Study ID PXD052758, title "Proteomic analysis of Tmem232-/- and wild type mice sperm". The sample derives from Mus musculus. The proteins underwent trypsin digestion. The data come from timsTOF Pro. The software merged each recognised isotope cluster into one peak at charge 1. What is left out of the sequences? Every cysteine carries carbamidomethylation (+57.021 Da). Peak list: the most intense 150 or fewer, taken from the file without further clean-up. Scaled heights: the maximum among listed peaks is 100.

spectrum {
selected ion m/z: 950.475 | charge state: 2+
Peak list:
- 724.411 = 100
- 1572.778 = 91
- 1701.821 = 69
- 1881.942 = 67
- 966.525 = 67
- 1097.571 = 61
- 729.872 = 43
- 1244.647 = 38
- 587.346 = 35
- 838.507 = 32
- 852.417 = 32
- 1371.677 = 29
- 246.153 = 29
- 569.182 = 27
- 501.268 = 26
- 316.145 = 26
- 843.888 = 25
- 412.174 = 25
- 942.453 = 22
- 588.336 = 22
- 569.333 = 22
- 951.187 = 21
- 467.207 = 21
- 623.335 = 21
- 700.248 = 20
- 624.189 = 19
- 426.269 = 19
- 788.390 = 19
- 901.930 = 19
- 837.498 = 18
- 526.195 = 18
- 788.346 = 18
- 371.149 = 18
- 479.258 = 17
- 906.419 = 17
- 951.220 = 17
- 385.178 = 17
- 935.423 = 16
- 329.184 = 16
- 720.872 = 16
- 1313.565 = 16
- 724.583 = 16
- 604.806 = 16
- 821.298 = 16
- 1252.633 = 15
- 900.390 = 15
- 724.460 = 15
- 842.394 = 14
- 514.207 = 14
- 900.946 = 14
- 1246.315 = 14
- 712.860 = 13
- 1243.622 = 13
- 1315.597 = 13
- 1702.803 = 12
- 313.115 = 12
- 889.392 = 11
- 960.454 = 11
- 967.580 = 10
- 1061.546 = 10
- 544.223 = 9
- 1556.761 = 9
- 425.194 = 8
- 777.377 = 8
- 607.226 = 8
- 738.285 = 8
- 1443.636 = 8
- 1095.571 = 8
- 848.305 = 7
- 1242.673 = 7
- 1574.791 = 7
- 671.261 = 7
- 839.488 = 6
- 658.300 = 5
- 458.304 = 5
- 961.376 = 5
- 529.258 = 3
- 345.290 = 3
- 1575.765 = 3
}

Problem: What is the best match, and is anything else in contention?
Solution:
1) VVENSEFEEIHEVIAR - confident, 99%

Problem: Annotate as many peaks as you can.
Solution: 246.15 [y2] | 458.30 [y4] | 587.35 [y5] | 724.41 [y6] | 837.50 [y7] | 966.53 [y8] | 1095.57 [y9] | 1371.68 [y11] | 729.87 [y12^2] | 1572.78 [y13] | 1701.82 [y14] | 900.95 [y15^2] | 529.26 [b5] | 658.30 [b6] | 569.33 [y5-H2O] | 720.87 [y12-H2O^2] | 842.39 [y14-H2O^2] | 425.19 [b4-NH3] | 788.35 [b7-NH3] | 479.26 [IHEV internal]

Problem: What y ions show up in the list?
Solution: y2, y4, y5, y6, y7, y8, y9, y11, y12, y13, y14 and y15.

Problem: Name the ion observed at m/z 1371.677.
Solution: At m/z 1371.677: y11, corresponding to the last 11 residues (EFEEIHEVIAR), charge 1+.

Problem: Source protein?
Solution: Coiled-coil domain-containing protein 42 (Ccdc42, Q5SV66), residues 159 to 174.

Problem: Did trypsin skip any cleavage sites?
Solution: No, none.